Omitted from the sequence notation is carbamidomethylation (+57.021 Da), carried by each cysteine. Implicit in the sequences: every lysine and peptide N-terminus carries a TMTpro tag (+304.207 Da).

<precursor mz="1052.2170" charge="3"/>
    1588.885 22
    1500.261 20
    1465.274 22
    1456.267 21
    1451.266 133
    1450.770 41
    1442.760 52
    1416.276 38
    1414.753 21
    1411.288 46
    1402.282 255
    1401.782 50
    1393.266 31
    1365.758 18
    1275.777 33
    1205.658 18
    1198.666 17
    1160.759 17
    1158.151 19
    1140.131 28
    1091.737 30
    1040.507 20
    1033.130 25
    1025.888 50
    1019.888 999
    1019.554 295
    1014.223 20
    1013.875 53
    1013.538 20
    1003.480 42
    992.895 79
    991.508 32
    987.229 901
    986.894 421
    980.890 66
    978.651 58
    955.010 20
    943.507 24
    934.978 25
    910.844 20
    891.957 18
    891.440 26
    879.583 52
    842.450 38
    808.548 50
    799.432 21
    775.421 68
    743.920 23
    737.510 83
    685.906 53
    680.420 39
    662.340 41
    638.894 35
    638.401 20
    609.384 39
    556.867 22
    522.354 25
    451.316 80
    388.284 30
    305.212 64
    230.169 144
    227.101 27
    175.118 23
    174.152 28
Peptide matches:
- KAAVLS[Phospho]DS[Phospho]EDEEKASAK (0.99)
Calculated mass: 3153.6354 Da | Precursor mass error: -2.0 ppm | Cleavages seen: 12 of 16 | Neutral mass: 3153.629 Da | Residues whose order the peaks leave open: S6-D7, S8-D10
Marked peaks: 305.212 tag ion | 451.316 y1 | 522.354 y2 | 556.867 y5^2 | 609.384 y3 | 638.401 b7-H3PO4^2 | 680.420 y4 | 685.906 y7^2 | 737.510 b1 | 799.432 y9-NH3^2 | 808.548 b2 | 842.450 y10-H3PO4^2 | 879.583 b3 | 891.440 y10^2 | 978.651 b4 | 1019.554 precursor-H3PO4^3 | 1019.888 precursor-H3PO4^3 M+1 | 1091.737 b5 | 1160.759 b6-H3PO4 | 1275.777 b7-H3PO4

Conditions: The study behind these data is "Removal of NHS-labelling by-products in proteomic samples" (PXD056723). Species listed for the study: Homo sapiens and Bos taurus. Sample conditions: strain: Expi293; material: cell line tryptic peptides; treatment: pooled quench conditions; extract: phosphopeptide enriched (Zr IMAC); pooled channels: Tris, hydroxylamine, methylamine quench. Digestion enzyme: trypsin. Measured on Orbitrap Ascend (HCD).